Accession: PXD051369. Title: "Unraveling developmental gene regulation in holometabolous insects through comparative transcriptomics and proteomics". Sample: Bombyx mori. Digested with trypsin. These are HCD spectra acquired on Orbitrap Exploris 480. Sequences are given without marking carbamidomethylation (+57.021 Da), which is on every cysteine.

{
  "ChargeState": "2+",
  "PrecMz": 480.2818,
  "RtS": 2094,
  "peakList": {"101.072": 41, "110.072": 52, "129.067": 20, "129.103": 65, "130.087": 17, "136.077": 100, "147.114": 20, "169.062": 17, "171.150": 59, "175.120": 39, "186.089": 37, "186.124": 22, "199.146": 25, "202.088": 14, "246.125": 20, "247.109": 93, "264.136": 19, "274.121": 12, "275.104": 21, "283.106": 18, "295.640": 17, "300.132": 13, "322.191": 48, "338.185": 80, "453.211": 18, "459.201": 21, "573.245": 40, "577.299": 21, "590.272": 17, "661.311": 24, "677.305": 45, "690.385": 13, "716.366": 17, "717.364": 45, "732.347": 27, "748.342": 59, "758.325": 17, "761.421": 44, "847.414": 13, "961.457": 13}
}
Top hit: VVALSQNTK
Chance of being right: 99%
Chemical formula: C41H74N12O14 | Calculated mass: 958.5447 Da | Error: +4.5 ppm | Bond coverage: 4 of 8 | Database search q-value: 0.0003 | Species: Bombyx mori | Precursor neutral mass: 958.549 Da
Fragment assignments:
- y1, 147.11
- y5, 577.30
- y6, 690.39
- y7, 761.42
- b2, 199.15
- y1-18, 129.10
- y1-17, 130.09
- a2, 171.15
- immonium Q, 101.07